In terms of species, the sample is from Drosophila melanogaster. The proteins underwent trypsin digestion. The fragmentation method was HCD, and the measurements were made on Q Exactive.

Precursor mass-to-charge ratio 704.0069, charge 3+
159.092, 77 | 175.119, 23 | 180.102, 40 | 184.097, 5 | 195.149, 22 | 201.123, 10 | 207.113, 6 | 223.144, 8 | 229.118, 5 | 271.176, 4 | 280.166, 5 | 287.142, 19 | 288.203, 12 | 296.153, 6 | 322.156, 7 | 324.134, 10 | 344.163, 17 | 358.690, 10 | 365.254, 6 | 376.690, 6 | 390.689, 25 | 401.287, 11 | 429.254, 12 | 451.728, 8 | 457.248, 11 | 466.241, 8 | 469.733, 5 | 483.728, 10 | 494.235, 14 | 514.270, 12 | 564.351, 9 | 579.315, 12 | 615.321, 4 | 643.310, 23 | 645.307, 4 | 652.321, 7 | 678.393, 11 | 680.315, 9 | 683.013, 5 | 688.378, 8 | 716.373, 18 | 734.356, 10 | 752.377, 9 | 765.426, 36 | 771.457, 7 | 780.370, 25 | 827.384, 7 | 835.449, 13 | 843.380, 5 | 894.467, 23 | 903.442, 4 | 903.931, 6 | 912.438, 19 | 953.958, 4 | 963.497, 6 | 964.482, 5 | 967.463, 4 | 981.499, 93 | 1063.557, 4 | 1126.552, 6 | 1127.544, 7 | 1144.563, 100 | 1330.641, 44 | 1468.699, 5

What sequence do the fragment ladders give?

Precursor: m/z 704.0069; charge: 3+; neutral mass: 2108.999 Da.

y series, read from the C-terminus, beginning at water plus a proton (19.018):
y1 175.119: +156.101 = R
y2 288.203: +113.084 = L/I
y3 401.287: +113.084 = L/I
y4 564.351: +163.064 = Y
y5 678.393: +114.042 = N
y6 765.426: +87.033 = S
y7 894.467: +129.041 = E
y8 981.499: +87.032 = S
y9 1144.563: +163.064 = Y
y10 1330.641: +186.078 = W
Delta mass, final y ion to intact peptide (MH+): 779.37 = a stretch of undetermined residues

b ions: N-terminus first, starting mass one proton (1.007):
b? 287.142: +286.135 = a stretch of undetermined residues
b? 344.163: +57.021 = G
b? 457.248: +113.085 = L/I
b? 514.270: +57.022 = G
b? 643.310: +129.040 = E
b? 780.370: +137.060 = H

Together the steps give <286.135>GLGEHWYSESNYLLR, with each open stretch written as its mass. L stands for leucine or isoleucine, which have the same mass.

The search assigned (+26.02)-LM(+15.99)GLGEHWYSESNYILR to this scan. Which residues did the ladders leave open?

(+26.02)-LM(+15.99) weighs 286.135, for the gap of 286.135.
Its calculated mass is 2108.999 Da, and the precursor gives 2108.999.

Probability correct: 85%
Annotation: y9 (1144.563), y8 (981.499), imm. W (159.092), y10 (1330.641), y6 (765.426), b7^2+ (390.689), b7 (780.370), b6 (643.310), y7 (894.467), y1 (175.119), b2 (287.142), y15^2+ (912.438), b7-CH4SO (716.373), b3 (344.163), y2 (288.203), b5 (514.270), b6-CH4SO (579.315), a4 (429.254), b4 (457.248), y5 (678.393), y3 (401.287), y11^2+ (734.356), b8^2+ (483.728), y4 (564.351), a7 (752.377), b2-CH4SO (223.144), y9-NH3 (1127.544), y13^2+ (827.384), y15-NH3^2+ (903.931), y8-H2O (963.497), y9-H2O (1126.552), b3-CH4SO (280.166), y2-NH3 (271.176)